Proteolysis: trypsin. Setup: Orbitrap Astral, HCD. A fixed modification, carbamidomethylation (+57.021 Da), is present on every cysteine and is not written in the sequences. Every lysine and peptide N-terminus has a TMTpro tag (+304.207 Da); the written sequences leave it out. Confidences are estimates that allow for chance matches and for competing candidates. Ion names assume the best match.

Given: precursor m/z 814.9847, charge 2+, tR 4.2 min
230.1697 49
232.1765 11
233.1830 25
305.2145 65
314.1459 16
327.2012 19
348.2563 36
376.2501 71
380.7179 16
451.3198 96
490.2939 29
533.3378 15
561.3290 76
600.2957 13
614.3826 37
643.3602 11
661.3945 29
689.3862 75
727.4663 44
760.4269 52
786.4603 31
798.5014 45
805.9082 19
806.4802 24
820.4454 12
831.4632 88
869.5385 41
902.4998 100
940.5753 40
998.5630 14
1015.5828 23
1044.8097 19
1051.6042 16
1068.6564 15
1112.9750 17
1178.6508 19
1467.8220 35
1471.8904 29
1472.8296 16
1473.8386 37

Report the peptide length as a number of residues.
Number of residues: 10.

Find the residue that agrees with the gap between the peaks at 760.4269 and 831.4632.
The gap equals 71.0363 and corresponds to alanine (A), which has a residue mass of 71.0371.

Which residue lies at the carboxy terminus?
That is lysine (K).

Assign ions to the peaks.
cleaved tag 305.2145
internal NAQ 314.1459
internal AAAL 327.2012
a1 348.2563
b1 376.2501
y1 451.3198
b2 490.2939
a3 533.3378
b3 561.3290
y2 614.3826
a4 661.3945
b4 689.3862
y3 727.4663
b5 760.4269
y4 798.5014
b6 831.4632
y5 869.5385
b7 902.4998
y6 940.5753
b8-17 998.5630
b8 1015.5828
y7-17 1051.6042
b9 1178.6508

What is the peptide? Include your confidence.
ANAQAAALYK
Certainty: 0.99

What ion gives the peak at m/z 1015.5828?
The signal at m/z 1015.5828 corresponds to b8, namely the first 8 residues (ANAQAAAL), charge 1+.

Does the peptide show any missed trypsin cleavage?
The peptide contains none.

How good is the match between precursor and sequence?
We calculate m/z 814.9844, so the error is +0.3 ppm.

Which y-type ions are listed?
y1, y2, y3, y4, y5 and y6.